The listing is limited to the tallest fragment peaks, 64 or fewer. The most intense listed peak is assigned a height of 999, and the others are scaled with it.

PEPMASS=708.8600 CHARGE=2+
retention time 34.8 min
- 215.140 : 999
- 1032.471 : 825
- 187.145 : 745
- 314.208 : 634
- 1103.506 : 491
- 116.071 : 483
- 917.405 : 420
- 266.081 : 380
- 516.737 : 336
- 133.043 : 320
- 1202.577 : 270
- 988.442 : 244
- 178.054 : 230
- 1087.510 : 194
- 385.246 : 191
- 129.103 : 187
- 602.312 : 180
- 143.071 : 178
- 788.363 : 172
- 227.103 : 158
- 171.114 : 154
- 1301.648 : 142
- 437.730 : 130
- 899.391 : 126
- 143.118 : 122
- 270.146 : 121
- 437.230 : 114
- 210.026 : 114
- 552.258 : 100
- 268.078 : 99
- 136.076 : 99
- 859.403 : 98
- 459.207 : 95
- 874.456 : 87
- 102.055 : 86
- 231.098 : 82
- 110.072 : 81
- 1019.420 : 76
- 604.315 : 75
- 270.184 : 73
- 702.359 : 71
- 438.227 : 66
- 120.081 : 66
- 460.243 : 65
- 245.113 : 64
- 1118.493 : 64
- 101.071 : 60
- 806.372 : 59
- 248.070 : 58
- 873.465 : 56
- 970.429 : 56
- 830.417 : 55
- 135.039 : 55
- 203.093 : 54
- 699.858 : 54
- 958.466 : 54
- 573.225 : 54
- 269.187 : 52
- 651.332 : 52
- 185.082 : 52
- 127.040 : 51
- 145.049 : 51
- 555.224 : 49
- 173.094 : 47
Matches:
1. TLVAPEC(cam)SVSKEP | 99%
PTMs: carbamidomethylation on C7; Elemental formula: C60H101N15O22S; Calculated mass: 1415.6966 Da; Bond coverage: 7 of 12; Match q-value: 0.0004; From protein: Mucin-6 (MUC6, Q6W4X9); Location: 237-249; Taxon: Homo sapiens; Observed mass: 1415.705 Da; Stretches of unproven order: T1-L2, P5-E6, C7-V9, S10-K11
Peak labels: imm E 102.055, y1 116.071, imm C(cam) 133.043, internal VA-CO 143.118, internal VA 171.114, a2 187.145, b2 215.140, y2-H2O 227.103, y2 245.113, internal C(cam)S 248.070, b3 314.208, b4 385.246, y8-H2O++ 459.207, y4 460.243, y9++ 516.737, y10++ 552.258, b12++ 651.332, p-H2O++ 699.858, y7-H2O 788.363, y7 806.372, y8-H2O 917.405, y9 1032.471, y10 1103.506, y11 1202.577, b12 1301.648

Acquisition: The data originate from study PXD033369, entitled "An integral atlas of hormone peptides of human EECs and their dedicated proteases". The material is from Homo sapiens. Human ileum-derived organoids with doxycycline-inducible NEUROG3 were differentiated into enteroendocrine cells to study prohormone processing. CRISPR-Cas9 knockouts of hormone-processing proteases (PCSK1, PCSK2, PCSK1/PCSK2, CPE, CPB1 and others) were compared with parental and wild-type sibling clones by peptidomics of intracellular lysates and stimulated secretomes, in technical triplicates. Prep note: protease digestion skipped. Run on Orbitrap Exploris 480.